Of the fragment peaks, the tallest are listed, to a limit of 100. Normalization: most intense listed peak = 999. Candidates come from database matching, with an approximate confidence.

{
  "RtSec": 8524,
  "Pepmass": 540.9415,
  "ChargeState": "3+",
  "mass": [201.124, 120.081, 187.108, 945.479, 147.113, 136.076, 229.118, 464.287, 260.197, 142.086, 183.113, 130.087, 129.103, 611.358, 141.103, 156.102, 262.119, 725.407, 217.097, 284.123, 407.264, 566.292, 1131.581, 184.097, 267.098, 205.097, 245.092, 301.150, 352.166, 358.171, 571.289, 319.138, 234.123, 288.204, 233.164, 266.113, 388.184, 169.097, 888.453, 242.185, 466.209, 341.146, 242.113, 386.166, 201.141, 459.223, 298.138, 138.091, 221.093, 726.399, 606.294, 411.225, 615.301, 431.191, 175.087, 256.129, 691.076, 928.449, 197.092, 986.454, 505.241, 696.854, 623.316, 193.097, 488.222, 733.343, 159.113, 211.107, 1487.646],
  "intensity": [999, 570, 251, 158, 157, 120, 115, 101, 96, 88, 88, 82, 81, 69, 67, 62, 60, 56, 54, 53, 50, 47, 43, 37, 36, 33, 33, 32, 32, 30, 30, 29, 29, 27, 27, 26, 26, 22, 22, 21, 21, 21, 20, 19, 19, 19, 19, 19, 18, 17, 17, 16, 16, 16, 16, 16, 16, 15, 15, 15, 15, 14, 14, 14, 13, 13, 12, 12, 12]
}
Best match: DLFNK(cm)GYNFGFLK
Reliability: moderate, 75%
Also possible: anything else (very low, 25%)
Fragment assignments:
120.081: imm(F)
129.103: y1-H2O
130.087: y1-NH3
136.076: imm(Y)
147.113: y1
193.097: internal GY-CO
201.124: a2
205.097: internal FG
211.107: b2-H2O
221.093: internal GY
229.118: b2
234.123: internal FN-CO
242.185: y2-H2O
260.197: y2
262.119: internal FN
301.150: internal NK(cm)
319.138: internal NFG
352.166: internal FGF
358.171: b3-H2O
407.264: y3
464.287: y4
466.209: internal NFGF
505.241: internal FNK(cm)G
566.292: y9^2
611.358: y5
623.316: y10^2
696.854: y11^2
725.407: y6
733.343: b6
888.453: y7
928.449: y8-NH3
945.479: y8
1131.581: y9

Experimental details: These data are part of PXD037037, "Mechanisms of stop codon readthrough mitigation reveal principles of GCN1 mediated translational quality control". Organisms in this study: Caenorhabditis elegans and Homo sapiens. Proteins were cut into peptides with trypsin. Fragmentation was carried out by HCD, with Q Exactive HF as the instrument.